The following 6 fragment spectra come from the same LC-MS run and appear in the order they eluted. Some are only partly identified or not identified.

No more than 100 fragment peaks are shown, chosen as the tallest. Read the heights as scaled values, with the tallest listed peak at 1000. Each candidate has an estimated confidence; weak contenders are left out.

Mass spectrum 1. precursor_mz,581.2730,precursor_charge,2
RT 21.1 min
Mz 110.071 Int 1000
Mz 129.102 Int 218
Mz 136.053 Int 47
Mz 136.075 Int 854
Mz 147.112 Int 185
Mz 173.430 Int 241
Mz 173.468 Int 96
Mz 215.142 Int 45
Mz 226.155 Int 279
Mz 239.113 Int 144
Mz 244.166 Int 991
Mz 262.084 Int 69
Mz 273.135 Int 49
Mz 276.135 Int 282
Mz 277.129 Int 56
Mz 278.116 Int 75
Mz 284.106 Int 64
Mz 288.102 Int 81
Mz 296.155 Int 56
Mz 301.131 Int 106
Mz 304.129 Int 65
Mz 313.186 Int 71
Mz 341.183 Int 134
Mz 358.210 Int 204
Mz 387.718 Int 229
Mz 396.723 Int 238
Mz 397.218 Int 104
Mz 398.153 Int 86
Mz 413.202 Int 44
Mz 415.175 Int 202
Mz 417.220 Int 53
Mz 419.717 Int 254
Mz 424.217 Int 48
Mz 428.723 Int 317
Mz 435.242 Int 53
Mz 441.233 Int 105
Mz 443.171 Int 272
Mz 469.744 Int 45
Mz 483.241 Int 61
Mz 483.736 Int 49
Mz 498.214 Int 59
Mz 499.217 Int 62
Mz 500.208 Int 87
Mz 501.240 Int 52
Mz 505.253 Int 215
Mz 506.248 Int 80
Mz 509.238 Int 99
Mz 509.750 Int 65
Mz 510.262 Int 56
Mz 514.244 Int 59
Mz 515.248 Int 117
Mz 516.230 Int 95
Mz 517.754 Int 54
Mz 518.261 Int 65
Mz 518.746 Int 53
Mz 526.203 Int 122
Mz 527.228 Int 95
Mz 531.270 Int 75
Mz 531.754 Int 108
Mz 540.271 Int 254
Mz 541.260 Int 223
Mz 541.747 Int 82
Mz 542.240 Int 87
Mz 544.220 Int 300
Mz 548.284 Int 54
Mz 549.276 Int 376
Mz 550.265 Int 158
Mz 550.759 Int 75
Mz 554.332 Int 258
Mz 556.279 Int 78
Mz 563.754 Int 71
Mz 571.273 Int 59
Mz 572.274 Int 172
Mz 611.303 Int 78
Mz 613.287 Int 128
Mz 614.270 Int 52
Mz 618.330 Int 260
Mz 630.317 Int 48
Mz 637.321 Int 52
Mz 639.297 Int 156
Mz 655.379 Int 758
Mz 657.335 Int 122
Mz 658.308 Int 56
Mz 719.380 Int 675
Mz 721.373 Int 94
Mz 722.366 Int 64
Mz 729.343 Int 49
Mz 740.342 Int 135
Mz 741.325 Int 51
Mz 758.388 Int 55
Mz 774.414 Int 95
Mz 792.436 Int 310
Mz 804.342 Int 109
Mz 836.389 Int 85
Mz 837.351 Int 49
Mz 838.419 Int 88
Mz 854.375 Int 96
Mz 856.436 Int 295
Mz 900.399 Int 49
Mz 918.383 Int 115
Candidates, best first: {"(+27.99)-NYHTLM(+15.99)NPK": 0.90}
PTMs: formylation on the N-terminus and oxidation on M6 | Precursor error: +2.6 ppm | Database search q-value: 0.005
Matched peaks: imm H (110.071); y1-18 (129.102); imm Y (136.075); y1 (147.112); int(TL) (215.142); y2-18 (226.155); int(HT) (239.113); y2 (244.166); int(YH-28) (273.135); a2 (278.116); b2-18 (288.102); int(YH) (301.131); y3-17 (341.183); y3 (358.210); y7-64^2 (396.723); a3 (415.175); y7-18^2 (419.717); y7^2 (428.723); b3 (443.171); b8-18^2 (499.217); y8-18^2 (501.240); y4 (505.253); y8^2 (510.262); b4-18 (526.203); b4 (544.220); p-64^2 (549.276); y5-64 (554.332); p-18^2 (572.274); y5 (618.330); b5-18 (639.297); y6-64 (655.379); y6 (719.380); b6-64 (740.342); y7-64 (792.436); b6 (804.342); y7-18 (838.419); y7 (856.436); b7 (918.383)

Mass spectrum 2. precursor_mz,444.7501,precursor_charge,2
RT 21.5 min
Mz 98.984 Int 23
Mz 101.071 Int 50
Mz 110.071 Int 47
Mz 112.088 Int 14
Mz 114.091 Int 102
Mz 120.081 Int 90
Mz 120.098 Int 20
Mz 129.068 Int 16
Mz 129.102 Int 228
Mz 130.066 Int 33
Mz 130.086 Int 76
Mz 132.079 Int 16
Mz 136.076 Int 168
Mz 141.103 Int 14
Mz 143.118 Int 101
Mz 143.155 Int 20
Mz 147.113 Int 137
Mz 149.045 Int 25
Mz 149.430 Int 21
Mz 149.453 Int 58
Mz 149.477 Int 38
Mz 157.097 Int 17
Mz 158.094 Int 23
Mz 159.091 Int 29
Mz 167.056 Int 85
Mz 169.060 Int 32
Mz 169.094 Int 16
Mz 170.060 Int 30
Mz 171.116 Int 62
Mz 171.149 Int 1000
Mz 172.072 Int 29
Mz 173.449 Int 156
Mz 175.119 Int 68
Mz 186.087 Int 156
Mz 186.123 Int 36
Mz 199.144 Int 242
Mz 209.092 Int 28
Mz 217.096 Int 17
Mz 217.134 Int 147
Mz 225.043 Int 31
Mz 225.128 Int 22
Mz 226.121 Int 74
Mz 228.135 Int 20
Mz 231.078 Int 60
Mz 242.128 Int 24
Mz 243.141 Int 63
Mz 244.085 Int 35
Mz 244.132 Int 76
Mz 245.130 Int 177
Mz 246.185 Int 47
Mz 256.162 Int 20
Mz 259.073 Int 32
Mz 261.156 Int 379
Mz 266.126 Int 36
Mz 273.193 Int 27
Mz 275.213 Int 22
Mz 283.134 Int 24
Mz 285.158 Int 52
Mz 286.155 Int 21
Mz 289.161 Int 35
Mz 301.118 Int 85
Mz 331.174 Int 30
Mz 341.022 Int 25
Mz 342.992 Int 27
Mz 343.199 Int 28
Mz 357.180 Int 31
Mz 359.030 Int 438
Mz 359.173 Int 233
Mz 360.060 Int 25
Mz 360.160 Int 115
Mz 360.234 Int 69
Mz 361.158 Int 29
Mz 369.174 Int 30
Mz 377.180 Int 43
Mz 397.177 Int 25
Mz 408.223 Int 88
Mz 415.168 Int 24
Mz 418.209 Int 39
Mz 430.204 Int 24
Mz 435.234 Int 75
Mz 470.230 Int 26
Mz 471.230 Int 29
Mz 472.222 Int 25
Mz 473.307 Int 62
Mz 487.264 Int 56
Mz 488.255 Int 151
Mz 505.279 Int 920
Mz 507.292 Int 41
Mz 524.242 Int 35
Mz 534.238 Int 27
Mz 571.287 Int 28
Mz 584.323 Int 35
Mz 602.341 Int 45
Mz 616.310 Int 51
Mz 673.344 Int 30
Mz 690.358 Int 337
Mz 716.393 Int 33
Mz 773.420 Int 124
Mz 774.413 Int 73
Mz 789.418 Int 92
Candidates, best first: {"VVGQPFNK": 0.99}
PTMs: none | Precursor error: -1.0 ppm | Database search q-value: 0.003
Matched peaks: imm Q (101.071); imm F (120.081); y1-18 (129.102); y1-17 (130.086); y1 (147.113); int(VG) (157.097); int(GQ-28) (158.094); a2 (171.149); int(GQ) (186.087); b2 (199.144); int(PF-28) (217.134); int(QP) (226.121); y2-17 (244.132); int(PF) (245.130); b3 (256.162); y2 (261.156); int(VGQ) (285.158); int(PFN) (359.173); y3 (408.223); y4-18 (487.264); y4-17 (488.255); y4 (505.279); y5-17 (616.310); y6 (690.358); y7 (789.418)

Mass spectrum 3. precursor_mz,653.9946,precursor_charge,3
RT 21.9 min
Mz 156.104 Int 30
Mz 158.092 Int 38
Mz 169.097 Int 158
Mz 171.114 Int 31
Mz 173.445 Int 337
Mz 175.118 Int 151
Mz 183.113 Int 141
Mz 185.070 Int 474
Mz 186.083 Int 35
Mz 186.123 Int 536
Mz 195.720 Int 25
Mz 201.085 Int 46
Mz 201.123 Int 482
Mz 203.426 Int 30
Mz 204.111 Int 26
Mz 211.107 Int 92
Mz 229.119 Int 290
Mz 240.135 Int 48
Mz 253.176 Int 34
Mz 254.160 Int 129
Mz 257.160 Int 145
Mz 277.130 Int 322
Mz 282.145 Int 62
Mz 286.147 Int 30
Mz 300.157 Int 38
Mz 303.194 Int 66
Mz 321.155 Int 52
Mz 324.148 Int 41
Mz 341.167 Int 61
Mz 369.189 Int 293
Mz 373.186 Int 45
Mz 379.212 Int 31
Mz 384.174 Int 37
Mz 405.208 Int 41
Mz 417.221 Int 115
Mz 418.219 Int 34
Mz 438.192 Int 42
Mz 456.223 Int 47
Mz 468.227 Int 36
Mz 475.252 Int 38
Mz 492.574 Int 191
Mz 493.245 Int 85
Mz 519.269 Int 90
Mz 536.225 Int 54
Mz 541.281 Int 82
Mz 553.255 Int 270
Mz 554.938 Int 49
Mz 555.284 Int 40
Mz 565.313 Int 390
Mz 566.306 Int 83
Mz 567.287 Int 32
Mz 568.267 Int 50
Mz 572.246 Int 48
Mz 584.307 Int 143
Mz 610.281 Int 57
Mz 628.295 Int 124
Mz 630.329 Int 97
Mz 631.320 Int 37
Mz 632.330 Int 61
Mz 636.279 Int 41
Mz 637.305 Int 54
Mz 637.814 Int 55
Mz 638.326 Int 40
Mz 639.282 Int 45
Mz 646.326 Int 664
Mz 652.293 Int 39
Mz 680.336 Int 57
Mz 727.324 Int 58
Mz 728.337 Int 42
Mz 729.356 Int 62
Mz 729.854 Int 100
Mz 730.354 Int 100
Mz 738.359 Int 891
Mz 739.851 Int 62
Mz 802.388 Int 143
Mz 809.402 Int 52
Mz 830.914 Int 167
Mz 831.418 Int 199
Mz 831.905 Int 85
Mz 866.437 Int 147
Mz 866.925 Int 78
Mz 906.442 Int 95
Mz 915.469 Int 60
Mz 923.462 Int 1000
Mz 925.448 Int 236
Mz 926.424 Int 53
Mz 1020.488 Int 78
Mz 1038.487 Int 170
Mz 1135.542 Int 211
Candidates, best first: {"EVAPAW(+15.99)RPNGSVDVQYR": 0.60, "EVAP(+15.99)AWRPNGSVDVQYR": 0.10, "EVAPAWRP(+15.99)NGSVDVQYR": 0.05, "anything else": 0.25}
The doubt is over which residue is modified.
Matched peaks for the first candidate: y1-17 (158.092); y1 (175.118); a2 (201.123); b2-18 (211.107); b2 (229.119); int(APA) (240.135); b3-18 (282.145); b3 (300.157); y2-17 (321.155); b7-17^2 (405.208); b9^2 (519.269); y4 (565.313); y5 (680.336); y12-17^2 (738.359); b7-17 (809.402); y14^2 (830.914); y14^2 iso1 (831.418); y7 (866.437); b8-17 (906.442); b8 (923.462); b9-17 (1020.488)

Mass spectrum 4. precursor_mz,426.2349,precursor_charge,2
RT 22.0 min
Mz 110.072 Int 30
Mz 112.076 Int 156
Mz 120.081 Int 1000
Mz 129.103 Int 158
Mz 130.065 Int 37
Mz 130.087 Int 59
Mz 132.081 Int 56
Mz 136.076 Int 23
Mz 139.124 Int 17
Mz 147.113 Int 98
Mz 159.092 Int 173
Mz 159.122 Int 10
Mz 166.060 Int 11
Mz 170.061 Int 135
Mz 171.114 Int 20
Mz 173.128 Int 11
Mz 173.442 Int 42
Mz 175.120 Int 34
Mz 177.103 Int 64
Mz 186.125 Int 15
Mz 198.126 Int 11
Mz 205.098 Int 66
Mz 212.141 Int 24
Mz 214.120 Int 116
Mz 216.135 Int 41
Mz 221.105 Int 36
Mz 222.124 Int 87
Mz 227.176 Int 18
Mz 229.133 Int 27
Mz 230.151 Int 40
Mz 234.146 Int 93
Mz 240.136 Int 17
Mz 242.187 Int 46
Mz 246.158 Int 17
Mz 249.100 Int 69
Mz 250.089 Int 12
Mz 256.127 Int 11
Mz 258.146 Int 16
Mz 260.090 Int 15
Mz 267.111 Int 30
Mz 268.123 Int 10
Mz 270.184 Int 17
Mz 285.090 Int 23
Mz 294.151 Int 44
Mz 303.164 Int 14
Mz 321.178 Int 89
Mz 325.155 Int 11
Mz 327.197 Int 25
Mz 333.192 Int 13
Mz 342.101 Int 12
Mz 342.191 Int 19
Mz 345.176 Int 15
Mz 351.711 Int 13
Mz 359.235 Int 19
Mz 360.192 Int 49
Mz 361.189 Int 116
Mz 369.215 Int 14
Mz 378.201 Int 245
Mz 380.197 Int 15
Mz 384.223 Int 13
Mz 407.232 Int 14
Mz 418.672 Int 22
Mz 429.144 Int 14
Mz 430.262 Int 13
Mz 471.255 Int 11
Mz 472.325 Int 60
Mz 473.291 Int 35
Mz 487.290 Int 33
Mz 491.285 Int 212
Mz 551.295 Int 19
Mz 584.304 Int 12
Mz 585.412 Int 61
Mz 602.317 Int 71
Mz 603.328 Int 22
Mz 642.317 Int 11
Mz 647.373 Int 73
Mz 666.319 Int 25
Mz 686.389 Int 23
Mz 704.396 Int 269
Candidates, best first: {"FGK(+27.99)LGSSK": 0.90}
PTMs: formylation on K3 | Precursor error: +0.4 ppm | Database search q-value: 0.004
Matched peaks: imm F (120.081); y1-18 (129.103); y1-17 (130.087); y1 (147.113); int(LG) (171.114); a2 (177.103); int(GK(+27.99)-28) (186.125); b2 (205.098); int(GK(+27.99)) (214.120); y2-18 (216.135); y2 (234.146); int(LGS-18) (240.136); int(K(+27.99)L-28) (242.187); int(LGS) (258.146); int(K(+27.99)L) (270.184); y3-18 (303.164); y3 (321.178); a3 (333.192); int(LGSS) (345.176); y4-18 (360.192); b3 (361.189); y4 (378.201); int(GK(+27.99)LG) (384.223); y5 (491.285); y6 (647.373); y7-18 (686.389); y7 (704.396)

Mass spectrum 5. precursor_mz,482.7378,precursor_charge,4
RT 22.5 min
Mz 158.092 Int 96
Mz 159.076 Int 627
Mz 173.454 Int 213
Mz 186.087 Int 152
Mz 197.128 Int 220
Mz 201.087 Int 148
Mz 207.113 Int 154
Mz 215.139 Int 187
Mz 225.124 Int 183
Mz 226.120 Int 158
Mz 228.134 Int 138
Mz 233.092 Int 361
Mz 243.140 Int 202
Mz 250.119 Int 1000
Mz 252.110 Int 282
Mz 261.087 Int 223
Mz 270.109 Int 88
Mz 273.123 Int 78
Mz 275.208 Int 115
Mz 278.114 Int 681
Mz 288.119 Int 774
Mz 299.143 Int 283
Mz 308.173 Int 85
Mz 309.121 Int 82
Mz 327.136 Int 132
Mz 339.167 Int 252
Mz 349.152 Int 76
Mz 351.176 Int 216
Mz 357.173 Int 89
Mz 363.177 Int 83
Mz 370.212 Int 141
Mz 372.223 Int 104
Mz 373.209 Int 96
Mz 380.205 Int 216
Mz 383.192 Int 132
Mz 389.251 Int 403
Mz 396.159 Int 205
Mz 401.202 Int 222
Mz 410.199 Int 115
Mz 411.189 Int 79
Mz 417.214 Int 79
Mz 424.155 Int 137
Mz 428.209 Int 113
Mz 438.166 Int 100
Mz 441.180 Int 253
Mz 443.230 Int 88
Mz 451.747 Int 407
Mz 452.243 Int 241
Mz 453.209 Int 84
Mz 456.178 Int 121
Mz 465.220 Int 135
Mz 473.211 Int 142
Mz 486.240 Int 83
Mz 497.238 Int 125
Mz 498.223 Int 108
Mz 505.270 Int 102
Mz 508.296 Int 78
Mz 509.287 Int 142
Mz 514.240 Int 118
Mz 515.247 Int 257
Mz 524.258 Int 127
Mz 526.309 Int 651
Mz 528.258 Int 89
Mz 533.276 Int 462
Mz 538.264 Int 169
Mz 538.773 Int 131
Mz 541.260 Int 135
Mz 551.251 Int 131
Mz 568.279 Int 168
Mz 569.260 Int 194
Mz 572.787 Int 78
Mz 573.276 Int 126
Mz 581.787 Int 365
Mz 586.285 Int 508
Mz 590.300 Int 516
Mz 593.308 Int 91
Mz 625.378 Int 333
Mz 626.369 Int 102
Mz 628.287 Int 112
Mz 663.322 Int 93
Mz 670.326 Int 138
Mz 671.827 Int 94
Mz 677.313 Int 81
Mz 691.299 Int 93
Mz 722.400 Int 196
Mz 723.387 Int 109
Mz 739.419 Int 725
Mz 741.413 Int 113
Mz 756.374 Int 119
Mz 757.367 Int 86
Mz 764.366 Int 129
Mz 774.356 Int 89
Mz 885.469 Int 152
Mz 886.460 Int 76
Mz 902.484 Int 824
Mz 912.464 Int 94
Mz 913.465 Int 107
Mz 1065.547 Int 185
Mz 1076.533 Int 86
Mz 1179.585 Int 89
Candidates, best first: {"SAELNAYNYYNVHNKK": 0.99}
PTMs: none | Precursor error: -0.2 ppm | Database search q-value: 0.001
Matched peaks: int(NA-28) (158.092); b2 (159.076); int(NA) (186.087); int(AE) (201.087); int(LN) (228.134); int(YN-28) (250.119); int(HN) (252.110); b3-18 (270.109); y2 (275.208); int(YN) (278.114); b3 (288.119); int(YY) (327.136); int(NAY) (349.152); int(NVH) (351.176); y6^2 (370.212); y3-17 (372.223); a4 (373.209); int(HNK) (380.205); b4-18 (383.192); y3 (389.251); b4 (401.202); int(YNY) (441.180); y7-17^2 (443.230); y7^2 (451.747); int(NVHN) (465.220); b5-18 (497.238); b5-17 (498.223); y4-18 (508.296); y4-17 (509.287); int(YNVH) (514.240); b5 (515.247); y4 (526.309); y8^2 (533.276); b6-18 (568.279); b6-17 (569.260); y9-17^2 (581.787); b6 (586.285); y9^2 (590.300); y5 (625.378); y10-17^2 (663.322); y10^2 (671.827); y6-17 (722.400); y6 (739.419); y12^2 (764.366); y7-17 (885.469); y7 (902.484); y8 (1065.547); y9 (1179.585)

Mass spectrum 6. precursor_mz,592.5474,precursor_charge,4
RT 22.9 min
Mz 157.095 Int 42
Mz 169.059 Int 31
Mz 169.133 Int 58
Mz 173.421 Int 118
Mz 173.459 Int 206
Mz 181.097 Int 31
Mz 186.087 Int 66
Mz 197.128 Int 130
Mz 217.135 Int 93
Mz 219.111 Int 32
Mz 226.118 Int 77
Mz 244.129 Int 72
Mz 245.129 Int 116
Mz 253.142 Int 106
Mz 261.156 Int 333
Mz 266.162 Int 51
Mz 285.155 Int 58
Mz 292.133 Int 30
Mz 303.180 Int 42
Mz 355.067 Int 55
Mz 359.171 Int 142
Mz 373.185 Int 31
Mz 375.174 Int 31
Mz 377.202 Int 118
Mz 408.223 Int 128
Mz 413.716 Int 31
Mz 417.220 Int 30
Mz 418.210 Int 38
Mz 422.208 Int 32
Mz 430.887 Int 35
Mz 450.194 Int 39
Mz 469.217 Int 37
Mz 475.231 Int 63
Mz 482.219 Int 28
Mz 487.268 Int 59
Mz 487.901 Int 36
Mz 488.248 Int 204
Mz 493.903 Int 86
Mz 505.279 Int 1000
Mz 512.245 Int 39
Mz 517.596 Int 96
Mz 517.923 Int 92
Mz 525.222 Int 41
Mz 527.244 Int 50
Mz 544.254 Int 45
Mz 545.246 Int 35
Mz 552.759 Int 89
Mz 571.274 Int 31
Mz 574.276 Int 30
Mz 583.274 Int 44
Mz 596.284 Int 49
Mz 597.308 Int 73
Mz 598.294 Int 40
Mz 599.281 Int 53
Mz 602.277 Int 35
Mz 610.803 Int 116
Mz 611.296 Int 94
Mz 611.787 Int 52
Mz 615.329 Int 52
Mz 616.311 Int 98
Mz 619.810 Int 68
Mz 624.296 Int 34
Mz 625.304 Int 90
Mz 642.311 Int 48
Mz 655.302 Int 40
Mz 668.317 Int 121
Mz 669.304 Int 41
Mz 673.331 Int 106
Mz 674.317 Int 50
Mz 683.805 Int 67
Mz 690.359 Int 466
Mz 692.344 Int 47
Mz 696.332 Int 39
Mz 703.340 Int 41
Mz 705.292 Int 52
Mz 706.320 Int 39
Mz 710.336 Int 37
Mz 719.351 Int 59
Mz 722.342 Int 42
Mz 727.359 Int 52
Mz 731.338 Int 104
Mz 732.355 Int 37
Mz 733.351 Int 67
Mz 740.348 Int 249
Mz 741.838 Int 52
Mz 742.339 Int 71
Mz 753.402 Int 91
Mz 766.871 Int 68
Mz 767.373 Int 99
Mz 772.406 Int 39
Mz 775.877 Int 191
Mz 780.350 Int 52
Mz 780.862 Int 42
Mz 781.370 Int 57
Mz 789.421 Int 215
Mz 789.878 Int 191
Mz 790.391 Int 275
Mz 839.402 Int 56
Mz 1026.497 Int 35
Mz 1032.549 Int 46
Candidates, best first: {"(+43.01)-LGYQHKWAGHNSGVVGQPFNK": 0.80, "anything else": 0.20}
Matched peaks: b1 (157.095); int(GQ) (186.087); int(PF-28) (217.135); int(QP) (226.118); y2-17 (244.129); int(PF) (245.129); y4^2 (253.142); y2 (261.156); int(HK) (266.162); int(VGQ) (285.155); b3-18 (359.171); int(QPF) (373.185); y3 (408.223); y4-18 (487.268); y4-17 (488.248); b13^3 (493.903); y4 (505.279); b10^2 (611.296); y5-17 (616.311); b5-18 (624.296); b5 (642.311); b11^2 (668.317); y6-17 (673.331); y6 (690.359); b13-18^2 (731.338); b13^2 (740.348); y7-17 (772.406); b14-18^2 (780.862); b14-17^2 (781.370); y7 (789.421); b14^2 (789.878); y15-18^2 (790.391); b15^2 (839.402); y10 (1032.549)

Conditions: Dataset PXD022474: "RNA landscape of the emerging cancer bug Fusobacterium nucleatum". Sample from Fusobacterium nucleatum subsp. nucleatum ATCC 23726. Experimental condition: strain: ATCC 23726. Proteins were proteolysed with trypsin. Tandem mass spectra were obtained on Orbitrap Fusion by means of HCD fragmentation.